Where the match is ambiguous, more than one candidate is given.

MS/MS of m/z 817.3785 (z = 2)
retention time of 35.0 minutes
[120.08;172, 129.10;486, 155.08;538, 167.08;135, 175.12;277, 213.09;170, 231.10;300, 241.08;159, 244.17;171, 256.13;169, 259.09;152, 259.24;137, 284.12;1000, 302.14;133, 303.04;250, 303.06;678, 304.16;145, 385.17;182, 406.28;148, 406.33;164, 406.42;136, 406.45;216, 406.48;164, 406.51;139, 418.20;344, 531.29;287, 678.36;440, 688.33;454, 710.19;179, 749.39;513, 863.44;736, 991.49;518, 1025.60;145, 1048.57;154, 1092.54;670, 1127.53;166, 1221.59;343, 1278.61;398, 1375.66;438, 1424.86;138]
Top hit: EEPGETQNAFLNER (secure)
Mods: none
Chemical formula: C68H104N20O27
Calculated mass: 1632.7380 Da
Precursor error: +2.7 ppm
Cleavages seen: 12 of 13
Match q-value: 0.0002
From protein: Secretogranin-1 (CHGB, P05060)
Taxon: Homo sapiens
Precursor neutral mass: 1632.742 Da
Ion assignments: {"284.12": "internal EPG", "863.44": "y7", "1092.54": "y9", "155.08": "internal PG", "991.49": "y8", "749.39": "y6", "688.33": "y12^2", "678.36": "y5", "1375.66": "y12", "1278.61": "y11", "418.20": "y3", "1221.59": "y10", "231.10": "a2", "531.29": "y4", "175.12": "y1", "385.17": "internal PGET", "120.08": "imm(F)", "241.08": "b2-H2O", "259.09": "b2", "304.16": "y2"}

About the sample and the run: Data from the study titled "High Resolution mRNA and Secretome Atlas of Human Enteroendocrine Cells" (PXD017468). The material is from Homo sapiens. The digestion used trypsin. Which instrument and fragmentation? Q Exactive HF and HCD.